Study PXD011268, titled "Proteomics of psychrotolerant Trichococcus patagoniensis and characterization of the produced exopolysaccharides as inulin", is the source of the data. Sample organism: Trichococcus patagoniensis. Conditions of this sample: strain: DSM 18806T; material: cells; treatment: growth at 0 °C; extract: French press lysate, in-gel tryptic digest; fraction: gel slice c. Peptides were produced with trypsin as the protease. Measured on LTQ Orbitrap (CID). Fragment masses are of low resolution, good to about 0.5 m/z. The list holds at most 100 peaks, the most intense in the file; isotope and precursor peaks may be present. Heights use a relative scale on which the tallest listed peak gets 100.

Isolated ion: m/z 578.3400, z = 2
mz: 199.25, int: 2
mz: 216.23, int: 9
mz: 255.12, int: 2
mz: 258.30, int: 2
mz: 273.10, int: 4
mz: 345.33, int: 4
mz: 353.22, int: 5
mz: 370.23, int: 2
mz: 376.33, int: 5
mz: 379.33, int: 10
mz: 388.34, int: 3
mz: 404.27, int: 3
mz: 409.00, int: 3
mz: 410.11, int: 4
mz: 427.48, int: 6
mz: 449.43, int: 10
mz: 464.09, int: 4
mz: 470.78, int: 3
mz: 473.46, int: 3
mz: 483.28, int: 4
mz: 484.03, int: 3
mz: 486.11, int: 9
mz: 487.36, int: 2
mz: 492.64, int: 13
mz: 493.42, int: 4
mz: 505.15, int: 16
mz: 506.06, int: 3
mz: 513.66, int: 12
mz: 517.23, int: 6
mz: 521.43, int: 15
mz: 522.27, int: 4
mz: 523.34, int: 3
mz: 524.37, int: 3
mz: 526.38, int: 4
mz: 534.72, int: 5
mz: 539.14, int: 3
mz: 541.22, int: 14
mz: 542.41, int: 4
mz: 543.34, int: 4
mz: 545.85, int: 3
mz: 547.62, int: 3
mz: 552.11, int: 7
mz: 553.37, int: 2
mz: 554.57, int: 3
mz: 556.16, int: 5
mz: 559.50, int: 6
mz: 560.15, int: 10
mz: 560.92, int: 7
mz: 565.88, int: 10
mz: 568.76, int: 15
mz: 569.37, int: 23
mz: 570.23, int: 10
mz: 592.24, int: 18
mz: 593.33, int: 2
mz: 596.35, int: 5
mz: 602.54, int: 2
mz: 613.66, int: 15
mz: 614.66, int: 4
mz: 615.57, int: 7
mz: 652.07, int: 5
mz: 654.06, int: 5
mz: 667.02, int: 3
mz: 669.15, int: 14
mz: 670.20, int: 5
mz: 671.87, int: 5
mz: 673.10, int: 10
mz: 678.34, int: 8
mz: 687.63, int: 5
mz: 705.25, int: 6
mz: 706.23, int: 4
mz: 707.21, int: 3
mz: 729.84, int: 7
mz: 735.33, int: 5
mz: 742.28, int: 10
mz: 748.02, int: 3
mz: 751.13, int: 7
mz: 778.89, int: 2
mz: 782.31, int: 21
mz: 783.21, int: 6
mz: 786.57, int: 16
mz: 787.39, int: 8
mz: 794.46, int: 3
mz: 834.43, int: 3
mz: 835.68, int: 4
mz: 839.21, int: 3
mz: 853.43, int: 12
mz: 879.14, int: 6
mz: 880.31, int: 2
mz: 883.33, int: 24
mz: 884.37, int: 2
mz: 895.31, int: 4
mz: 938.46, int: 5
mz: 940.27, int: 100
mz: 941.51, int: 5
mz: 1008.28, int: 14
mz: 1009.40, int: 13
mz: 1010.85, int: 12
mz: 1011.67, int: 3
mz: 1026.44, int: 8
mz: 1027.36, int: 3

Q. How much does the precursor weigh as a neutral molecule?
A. Computed: 1154.665 Da. Method: (m/z − 1.00728) × 2.

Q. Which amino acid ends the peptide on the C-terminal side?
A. Lysine (K)

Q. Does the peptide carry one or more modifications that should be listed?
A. No, there is none to report.

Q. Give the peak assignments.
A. 273.10 = b3 | 483.28 = b5 | 505.15 = b10^2 | 560.15 = y5 | 569.37 = p-H2O^2 | 596.35 = b6 | 673.10 = y6 | 839.21 = b8 | 883.33 = y8 | 884.37 = y8+i | 938.46 = b9 | 940.27 = y9

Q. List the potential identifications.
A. SKGPIINEVAK - 99%

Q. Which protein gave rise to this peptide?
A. Phosphoesterase RecJ-like protein (C8U37_1331, A0A2T5I800), residues 271 to 281.

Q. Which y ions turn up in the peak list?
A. y5, y6, y8 and y9.

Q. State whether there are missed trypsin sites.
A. Yes, 1; the enzyme did not cut after K2.